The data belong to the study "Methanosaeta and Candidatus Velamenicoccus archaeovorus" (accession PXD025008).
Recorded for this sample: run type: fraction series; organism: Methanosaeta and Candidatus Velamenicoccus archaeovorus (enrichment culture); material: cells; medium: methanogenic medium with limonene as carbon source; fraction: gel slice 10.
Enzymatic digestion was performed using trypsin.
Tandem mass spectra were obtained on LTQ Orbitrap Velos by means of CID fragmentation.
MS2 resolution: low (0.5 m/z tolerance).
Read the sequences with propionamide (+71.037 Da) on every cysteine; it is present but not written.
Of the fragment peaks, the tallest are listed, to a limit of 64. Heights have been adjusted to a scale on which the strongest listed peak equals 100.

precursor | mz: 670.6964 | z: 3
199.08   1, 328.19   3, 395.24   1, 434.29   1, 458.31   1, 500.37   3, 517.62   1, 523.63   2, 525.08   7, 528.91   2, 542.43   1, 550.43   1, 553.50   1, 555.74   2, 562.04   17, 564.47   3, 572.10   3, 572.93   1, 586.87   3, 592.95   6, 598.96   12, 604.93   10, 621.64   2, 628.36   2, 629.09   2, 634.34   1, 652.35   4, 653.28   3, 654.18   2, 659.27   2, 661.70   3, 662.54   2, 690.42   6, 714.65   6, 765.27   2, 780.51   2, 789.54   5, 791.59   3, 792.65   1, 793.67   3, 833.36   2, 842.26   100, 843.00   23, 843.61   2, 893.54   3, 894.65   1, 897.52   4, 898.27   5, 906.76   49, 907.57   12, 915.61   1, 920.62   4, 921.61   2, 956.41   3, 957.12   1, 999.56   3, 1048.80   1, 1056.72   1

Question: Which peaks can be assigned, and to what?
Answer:
572.10 → y10++
628.36 → y11++ +I
714.65 → y13++ +TA
793.67 → y15++ +GT
842.26 → y16++ +P
562.04 → y16+++
906.76 → y17++ +E
604.93 → y17+++
328.19 → b3 +VVE
598.96 → y17-H2O+++

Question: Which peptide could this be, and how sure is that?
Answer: VVEPGTTAIQVPGKEDIEK
Confidence: secure, 99%

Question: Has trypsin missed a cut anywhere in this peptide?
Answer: The missed-cleavage count is 1, with no cut after K14.